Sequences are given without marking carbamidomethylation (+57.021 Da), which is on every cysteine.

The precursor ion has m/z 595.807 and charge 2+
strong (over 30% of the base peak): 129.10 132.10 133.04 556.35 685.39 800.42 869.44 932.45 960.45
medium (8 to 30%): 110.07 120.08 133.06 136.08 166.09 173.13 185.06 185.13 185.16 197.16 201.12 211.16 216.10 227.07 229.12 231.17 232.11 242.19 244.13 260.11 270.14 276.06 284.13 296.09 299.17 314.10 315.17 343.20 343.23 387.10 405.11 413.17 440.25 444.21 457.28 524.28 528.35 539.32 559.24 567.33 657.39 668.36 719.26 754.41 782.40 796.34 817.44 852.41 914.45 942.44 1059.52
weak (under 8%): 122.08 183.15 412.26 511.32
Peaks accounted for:
* 132.10 = y1 +L
* 231.17 = y2 +V
* 242.19 = b2 +KI
* 343.23 = b3 +T
* 457.28 = b4 +N
* 556.35 = b5 +V
* 685.39 = b6 +E
* 343.20 = b6^2
* 800.42 = b7 +D
* 960.45 = b8 +C
* 1059.52 = b9 +V
* 440.25 = b4-NH3
* 539.32 = b5-NH3
* 668.36 = b6-NH3
* 782.40 = b7-H2O
* 942.44 = b8-H2O
* 528.35 = a5
* 657.39 = a6
* 932.45 = a8
* 201.12 = internal VE-CO
* 216.10 = internal TN
* 229.12 = internal VE
* 232.11 = internal CV-CO
* 260.11 = internal CV
* 276.06 = internal DC
* 315.17 = internal TNV
* 387.10 = internal EDC-H2O
* 405.11 = internal EDC
* 444.21 = internal TNVE
* 133.04 = imm C(cam)
First choice: KITNVEDCVL (0.99)
Calculated mass: 1189.6013 Da
Intensity explained: 62%
Bonds covered: 8 of 9
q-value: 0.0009
Protein match: Nucleolar GTP-binding protein 1 (nog-1, O44411)
Protein's organism: Caenorhabditis elegans
Cleavage: one end was not made by the enzyme
Residues the ladder does not order: K1-I2

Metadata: Source species: Caenorhabditis elegans. Sample details: strain: syp-4::ha(ie29); gfp::cosa-1(meIs8); genotype: HA-tagged SYP-4, GFP-tagged COSA-1; material: meiotic nuclei from germline; time: young adult (48 hours after L1); medium: peptone-enriched nematode growth medium with E. coli OP50; treatment: bait: anti-HA antibody (SYP-4::HA); extract: anti-HA immunoprecipitation, in-gel digestion. Enzyme: chymotrypsin.